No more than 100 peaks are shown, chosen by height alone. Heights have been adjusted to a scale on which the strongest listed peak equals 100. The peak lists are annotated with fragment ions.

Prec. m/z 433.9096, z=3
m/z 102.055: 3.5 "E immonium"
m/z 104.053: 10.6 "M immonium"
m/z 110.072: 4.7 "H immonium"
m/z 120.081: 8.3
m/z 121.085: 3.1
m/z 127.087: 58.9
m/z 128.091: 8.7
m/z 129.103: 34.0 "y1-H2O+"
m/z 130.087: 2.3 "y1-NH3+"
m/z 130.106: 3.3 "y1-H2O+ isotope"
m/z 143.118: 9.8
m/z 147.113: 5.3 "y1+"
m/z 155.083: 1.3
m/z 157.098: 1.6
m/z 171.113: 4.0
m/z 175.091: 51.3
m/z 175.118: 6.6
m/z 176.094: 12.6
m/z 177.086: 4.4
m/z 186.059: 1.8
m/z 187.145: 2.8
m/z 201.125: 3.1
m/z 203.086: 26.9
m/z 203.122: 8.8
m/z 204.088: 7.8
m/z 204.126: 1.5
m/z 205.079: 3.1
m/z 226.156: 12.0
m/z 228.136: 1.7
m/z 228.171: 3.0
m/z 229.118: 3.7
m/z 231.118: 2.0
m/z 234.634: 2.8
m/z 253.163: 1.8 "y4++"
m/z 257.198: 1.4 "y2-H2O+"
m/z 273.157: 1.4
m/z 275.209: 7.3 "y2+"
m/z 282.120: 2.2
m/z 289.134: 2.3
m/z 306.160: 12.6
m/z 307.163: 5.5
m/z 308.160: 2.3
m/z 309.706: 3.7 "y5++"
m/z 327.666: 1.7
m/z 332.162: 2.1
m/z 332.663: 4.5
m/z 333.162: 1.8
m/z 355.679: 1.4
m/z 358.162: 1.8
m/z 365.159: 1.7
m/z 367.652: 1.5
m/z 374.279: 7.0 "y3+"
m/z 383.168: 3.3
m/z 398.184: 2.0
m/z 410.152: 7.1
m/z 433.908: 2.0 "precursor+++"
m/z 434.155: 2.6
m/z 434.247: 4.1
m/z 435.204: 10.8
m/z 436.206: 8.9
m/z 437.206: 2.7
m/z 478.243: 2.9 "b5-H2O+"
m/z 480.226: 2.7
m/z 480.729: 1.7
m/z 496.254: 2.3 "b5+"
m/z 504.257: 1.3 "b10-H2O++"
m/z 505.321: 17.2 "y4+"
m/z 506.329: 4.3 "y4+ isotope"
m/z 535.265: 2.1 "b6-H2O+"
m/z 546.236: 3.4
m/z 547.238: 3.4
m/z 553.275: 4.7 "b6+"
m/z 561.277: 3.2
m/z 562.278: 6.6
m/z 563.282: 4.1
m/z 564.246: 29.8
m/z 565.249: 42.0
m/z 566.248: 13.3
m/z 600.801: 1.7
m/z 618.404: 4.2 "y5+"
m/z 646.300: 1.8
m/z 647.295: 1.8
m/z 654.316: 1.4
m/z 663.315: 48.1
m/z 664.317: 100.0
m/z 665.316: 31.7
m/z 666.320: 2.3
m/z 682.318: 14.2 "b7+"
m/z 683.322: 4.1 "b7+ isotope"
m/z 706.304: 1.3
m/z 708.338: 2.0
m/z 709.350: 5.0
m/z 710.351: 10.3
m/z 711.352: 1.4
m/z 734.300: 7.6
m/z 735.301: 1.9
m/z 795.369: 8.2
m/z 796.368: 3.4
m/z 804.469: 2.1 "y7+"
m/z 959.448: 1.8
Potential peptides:
1. TGHTVGEIMVKK - 99%
PTMs: none | Elemental formula: C56H98N16O17S | Error: +4.1 ppm | Explained intensity: 18% | Bond coverage: 7 of 11 | Stretches of unproven order: T1-V5

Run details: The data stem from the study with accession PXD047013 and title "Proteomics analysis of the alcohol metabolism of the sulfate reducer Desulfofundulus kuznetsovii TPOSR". Taxon: Desulfofundulus sp. TPOSR. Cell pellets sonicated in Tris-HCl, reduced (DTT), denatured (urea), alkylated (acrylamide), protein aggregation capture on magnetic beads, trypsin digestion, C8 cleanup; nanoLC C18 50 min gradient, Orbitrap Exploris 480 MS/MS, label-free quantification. The sample: strain: TPOSR (DSM 110707); genome: GCF_011393055.1; material: cells; treatment: lactate (20 mM) as electron donor; time: mid-exponential phase. Protease: trypsin. The instrument in this experiment was Orbitrap Exploris 480; ions were fragmented by HCD.